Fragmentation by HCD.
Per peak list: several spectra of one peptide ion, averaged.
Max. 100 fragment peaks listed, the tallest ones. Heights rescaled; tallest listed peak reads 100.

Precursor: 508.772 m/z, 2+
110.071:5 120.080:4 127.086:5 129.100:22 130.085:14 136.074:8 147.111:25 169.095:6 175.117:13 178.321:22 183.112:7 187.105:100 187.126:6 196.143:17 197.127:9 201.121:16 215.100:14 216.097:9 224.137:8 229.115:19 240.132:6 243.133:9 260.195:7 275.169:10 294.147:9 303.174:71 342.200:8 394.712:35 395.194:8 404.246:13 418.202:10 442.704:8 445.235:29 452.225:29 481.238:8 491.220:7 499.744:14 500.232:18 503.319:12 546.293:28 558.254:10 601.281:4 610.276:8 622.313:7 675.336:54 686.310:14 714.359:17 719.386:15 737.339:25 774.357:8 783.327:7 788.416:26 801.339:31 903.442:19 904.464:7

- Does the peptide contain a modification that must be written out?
  No modifications to list.

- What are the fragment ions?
    175.117 y1 +R
  303.174 y2 +Q
  418.202 y3 +D
  546.293 y4 +K
  675.336 y5 +E
  788.416 y6 +I
  394.712 y6++
  903.442 y7 +D
  452.225 y7++
  229.115 b2 +LD
  342.200 b3 +I
  714.359 b6 +EKD
  201.121 a2

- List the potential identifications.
  #1 LDIEKDQR [0.99]

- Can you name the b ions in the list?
  b2, b3 and b6.

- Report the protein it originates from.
  Putative transposon gamma-delta 80.3 kDa protein (tnpX, Q00042), residues 289 to 296.

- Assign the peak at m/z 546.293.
  The peak at m/z 546.293 is the ion y4, which here means the last 4 residues (KDQR), charge 1+.